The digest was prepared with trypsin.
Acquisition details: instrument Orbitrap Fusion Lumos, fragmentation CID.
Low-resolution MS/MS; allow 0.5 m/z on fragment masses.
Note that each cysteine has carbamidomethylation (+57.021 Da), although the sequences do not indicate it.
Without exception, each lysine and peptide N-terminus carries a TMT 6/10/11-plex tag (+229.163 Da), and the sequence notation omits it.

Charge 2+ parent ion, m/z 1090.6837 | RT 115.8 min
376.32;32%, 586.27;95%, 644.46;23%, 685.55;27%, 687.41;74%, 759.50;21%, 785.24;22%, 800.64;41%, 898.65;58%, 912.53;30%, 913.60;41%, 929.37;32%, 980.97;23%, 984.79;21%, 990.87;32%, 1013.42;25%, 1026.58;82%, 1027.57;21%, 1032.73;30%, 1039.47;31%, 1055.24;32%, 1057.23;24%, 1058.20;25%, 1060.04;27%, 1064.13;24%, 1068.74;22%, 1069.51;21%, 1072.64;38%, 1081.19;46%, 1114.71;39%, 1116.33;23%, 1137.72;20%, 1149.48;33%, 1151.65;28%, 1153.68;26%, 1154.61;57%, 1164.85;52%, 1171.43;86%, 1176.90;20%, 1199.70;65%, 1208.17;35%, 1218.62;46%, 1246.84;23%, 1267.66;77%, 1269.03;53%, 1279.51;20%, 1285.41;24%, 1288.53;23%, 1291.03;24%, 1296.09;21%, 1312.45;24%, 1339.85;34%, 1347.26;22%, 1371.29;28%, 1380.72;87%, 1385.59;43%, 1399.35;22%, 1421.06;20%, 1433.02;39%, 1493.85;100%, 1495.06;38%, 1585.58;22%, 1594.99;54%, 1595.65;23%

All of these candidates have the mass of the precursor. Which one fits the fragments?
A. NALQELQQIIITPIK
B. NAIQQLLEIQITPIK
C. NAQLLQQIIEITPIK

NALQELQQIIITPIK, labeled A. Totals of matched b and y ions: 13 for A, 7 for B and 8 for C.

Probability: 99%
Assignments: 376.32 y1+ | 586.27 y3+ | 687.41 y4+ | 800.64 y5+ | 913.60 y6+ | 1026.58 y7+ or b7+ | 1137.72 y8-NH3+ | 1154.61 b8+ or y8+ | 1267.66 b9+ | 1380.72 b10+ | 1493.85 b11+ | 1594.99 b12+